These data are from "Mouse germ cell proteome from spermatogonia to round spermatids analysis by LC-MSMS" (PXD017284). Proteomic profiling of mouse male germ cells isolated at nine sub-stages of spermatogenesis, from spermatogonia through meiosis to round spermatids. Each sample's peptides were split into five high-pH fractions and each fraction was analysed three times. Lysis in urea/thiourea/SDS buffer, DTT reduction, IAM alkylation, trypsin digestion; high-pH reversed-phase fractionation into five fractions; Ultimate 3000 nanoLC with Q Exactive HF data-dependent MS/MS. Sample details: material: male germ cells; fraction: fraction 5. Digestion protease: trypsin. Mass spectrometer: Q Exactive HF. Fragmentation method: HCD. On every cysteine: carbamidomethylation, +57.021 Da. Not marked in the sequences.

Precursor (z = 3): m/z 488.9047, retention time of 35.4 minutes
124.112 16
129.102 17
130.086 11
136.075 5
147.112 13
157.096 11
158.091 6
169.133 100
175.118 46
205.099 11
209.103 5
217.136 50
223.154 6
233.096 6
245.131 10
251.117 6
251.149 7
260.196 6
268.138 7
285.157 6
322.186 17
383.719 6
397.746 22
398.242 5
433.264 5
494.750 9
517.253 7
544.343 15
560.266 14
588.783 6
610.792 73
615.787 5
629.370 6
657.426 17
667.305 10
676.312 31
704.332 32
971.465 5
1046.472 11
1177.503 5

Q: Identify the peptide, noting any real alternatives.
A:
  LMTMQRPGPYDR (prob. 99%)

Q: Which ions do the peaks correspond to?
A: 175.118 [y1]; 704.332 [y6]; 494.750 [y8^2+]; 560.266 [y9^2+]; 610.792 [y10^2+]; 676.312 [y11^2+]; 245.131 [b2]; 158.091 [y1-NH3]; 971.465 [y8-NH3]; 667.305 [y11-H2O^2+]; 217.136 [a2]; 205.099 [int MT-CO]; 233.096 [int MT]; 517.253 [int TMQR]; 136.075 [imm. Y]

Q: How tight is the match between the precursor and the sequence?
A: The m/z calculates to 488.9077, so the error is -6.2 ppm.

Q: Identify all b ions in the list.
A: b2.

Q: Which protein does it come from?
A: Heterogeneous nuclear ribonucleoprotein H2 (Hnrnph2, P70333), residues 201 to 212.

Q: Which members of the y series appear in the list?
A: y1, y6, y8, y9, y10 and y11.